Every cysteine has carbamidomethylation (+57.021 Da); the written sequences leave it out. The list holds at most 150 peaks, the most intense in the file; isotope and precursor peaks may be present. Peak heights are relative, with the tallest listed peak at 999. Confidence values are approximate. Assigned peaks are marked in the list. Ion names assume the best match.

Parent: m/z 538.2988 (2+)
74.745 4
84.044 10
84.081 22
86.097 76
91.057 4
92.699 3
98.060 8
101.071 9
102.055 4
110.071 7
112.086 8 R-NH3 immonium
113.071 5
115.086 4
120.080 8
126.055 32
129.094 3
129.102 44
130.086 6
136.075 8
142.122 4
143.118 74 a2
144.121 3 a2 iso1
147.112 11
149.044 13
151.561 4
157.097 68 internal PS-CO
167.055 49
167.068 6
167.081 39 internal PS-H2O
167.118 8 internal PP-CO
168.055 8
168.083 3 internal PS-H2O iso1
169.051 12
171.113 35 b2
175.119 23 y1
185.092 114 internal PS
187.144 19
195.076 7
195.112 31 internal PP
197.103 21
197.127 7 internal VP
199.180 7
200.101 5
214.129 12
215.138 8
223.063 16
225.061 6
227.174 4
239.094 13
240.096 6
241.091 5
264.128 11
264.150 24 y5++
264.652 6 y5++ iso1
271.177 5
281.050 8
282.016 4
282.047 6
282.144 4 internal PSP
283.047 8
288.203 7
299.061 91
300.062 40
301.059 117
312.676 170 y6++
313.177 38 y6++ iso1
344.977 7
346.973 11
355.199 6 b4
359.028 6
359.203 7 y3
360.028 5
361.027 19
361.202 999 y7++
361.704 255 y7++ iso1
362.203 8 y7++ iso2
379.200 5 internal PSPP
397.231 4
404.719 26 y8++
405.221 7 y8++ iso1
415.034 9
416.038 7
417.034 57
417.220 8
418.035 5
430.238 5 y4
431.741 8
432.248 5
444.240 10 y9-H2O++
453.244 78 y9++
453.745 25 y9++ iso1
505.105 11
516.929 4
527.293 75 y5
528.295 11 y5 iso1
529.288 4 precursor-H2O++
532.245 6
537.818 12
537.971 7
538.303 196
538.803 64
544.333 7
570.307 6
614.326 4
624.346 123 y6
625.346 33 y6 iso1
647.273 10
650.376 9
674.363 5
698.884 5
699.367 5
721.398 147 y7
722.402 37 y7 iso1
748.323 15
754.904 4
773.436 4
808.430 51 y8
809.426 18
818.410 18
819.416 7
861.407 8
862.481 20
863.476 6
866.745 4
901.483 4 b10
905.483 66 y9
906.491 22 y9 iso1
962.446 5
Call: AVPSPPPASPR
Conf.: 99%
PTMs: none | Mass error: +0.8 ppm | Intensity explained: 65% | Bond coverage: 8 of 10 | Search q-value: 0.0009 | Source protein: Serine protease HTRA2, mitochondrial (HTRA2, O43464) | Protein positions: 134-144 | Organism: Homo sapiens | Measured neutral mass: 1074.583 Da | Stretches of unproven order: A1-V2, S9-P10

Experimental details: Organisms in this study: Homo sapiens and Mus musculus. Proteolysis was carried out with trypsin. The peptides were measured on Q Exactive.